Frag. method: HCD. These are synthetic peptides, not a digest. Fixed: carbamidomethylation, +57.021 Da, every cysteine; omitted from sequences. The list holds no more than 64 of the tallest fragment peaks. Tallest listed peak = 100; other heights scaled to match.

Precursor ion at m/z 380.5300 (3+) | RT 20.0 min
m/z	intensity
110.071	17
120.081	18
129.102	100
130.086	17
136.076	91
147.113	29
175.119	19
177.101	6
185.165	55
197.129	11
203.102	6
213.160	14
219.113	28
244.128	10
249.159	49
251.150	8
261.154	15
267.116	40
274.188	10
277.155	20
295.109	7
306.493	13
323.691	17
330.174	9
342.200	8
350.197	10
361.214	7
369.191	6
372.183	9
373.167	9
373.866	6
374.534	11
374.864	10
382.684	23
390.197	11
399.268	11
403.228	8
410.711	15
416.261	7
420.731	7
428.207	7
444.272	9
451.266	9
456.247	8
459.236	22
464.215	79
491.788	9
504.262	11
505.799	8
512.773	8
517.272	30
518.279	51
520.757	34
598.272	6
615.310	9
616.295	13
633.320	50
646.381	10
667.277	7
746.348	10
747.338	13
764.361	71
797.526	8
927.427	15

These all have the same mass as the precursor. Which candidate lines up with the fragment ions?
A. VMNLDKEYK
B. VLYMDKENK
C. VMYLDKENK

It is B, VLYMDKENK. Looking at matched b and y ions, we get 2 for A, 10 for B and 5 for C.

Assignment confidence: very strong, 99%
Fragment annotation:
y1-18	129.102
y1-17	130.086
imm. Y	136.076
y1	147.113
a2	185.165
b2	213.160
y2-17	244.128
int. LY-28	249.159
y2	261.154
int. YM-28	267.116
int. LY	277.155
int. YM	295.109
y3-18	372.183
y6^2+	382.684
y3	390.197
y7^2+	464.215
y8^2+	520.757
y5-18	615.310
y5-17	616.295
y5	633.320
y6-18	746.348
y6-17	747.338
y6	764.361
y7	927.427